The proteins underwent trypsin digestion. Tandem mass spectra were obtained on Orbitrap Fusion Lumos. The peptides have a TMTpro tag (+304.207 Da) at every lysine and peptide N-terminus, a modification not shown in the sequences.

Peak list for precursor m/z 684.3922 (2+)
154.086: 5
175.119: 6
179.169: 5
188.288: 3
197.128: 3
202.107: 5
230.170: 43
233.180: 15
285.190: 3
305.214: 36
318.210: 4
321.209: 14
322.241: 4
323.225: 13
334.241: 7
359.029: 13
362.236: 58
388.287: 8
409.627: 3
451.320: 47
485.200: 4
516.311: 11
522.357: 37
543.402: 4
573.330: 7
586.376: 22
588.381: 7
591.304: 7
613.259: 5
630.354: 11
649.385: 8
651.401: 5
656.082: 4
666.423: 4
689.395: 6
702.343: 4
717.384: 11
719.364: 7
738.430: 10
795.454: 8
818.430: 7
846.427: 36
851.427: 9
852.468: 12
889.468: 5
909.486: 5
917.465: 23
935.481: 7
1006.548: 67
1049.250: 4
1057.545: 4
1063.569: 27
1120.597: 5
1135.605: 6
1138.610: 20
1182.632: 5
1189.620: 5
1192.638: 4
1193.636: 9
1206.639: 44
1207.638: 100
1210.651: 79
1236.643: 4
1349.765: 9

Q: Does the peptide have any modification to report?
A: No, none.

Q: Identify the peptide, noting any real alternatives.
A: GPGGGSEAK
Confidence: very high

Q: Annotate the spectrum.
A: {"tag ion": 305.21, "a1": 334.24, "b1": 362.24, "y1": 451.32, "int PGGGSE": 485.20, "b3": 516.31, "y2": 522.36, "b4": 573.33, "b5": 630.35, "y3": 651.40, "a6": 689.40, "b6": 717.38, "y4": 738.43, "y5": 795.45, "a7": 818.43, "b7": 846.43, "y6": 852.47, "a8": 889.47, "b8": 917.47, "y8": 1006.55}

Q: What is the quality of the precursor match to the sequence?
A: The expected m/z is 684.3924, making the error -0.2 ppm.

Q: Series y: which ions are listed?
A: y1, y2, y3, y4, y5, y6 and y8.

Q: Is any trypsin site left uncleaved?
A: Missed sites: 0.

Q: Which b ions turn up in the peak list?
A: b1, b3, b4, b5, b6, b7 and b8.